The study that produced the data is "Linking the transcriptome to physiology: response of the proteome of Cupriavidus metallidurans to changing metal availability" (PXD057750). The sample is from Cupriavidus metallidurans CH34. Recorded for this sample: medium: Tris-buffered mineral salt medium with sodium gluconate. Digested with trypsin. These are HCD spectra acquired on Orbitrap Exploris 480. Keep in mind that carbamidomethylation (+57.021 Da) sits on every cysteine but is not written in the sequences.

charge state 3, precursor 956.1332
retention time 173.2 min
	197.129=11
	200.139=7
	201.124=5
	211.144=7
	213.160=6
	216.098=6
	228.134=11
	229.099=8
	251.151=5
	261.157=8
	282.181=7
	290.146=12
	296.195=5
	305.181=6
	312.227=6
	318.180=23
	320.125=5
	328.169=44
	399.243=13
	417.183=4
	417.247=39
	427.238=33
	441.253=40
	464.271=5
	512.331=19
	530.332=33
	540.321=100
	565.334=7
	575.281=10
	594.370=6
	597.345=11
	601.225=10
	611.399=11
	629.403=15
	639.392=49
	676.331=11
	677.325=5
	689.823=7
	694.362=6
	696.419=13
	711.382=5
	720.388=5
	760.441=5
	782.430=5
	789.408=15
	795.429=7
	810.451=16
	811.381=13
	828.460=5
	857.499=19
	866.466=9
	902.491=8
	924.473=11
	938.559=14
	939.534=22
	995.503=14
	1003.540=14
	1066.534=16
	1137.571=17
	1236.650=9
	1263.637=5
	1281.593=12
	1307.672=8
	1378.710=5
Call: EAFSLTDICLPSWDDITILTGLDDR
Confidence: highly likely
Modifications: only the fixed ones | Molecular formula: C126H196N30O44S | Error: +1.2 ppm | Share of listed intensity explained: 8% | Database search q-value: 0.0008 | Order not fixed by the main ion series: E1-I16, G21-D23, D24-R25
Fragment annotation:
290.15: y2
575.28: y5
676.33: y6
789.41: y7
902.49: y8
1003.54: y9
417.18: b4-H2O